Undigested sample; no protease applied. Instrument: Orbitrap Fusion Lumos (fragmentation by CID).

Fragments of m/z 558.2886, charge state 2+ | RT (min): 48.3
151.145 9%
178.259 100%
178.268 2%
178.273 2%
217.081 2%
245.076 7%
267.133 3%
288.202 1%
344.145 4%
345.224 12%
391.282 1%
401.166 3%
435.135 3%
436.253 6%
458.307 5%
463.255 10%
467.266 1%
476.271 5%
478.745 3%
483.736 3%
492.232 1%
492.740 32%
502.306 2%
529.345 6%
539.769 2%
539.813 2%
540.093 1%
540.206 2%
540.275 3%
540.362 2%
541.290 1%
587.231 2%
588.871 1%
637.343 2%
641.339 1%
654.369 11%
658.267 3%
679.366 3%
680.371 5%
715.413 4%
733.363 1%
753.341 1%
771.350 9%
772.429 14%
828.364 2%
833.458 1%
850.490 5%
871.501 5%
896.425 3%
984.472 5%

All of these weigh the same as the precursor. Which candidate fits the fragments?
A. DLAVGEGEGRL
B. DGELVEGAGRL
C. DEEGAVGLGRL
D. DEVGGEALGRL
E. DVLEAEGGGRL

Candidate D. b and y ions matched to peaks: 6 for A, 6 for B, 11 for C, 17 for D and 6 for E.

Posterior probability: 99%
Explained peaks: {"b(10)++": 492.740, "y(8)": 772.429, "y(3)": 345.224, "b(8)": 771.350, "b(2)": 245.076, "y(5)": 529.345, "y(9)++": 436.253, "y(9)": 871.501, "y(4)": 458.307, "b(10)": 984.472, "b(3)": 344.145, "y(7)": 715.413, "b(7)": 658.267, "b(10)-H2O++": 483.736, "b(4)": 401.166, "b(6)": 587.231, "a(2)": 217.081, "b(9)": 828.364, "y(2)": 288.202, "b(8)-H2O": 753.341}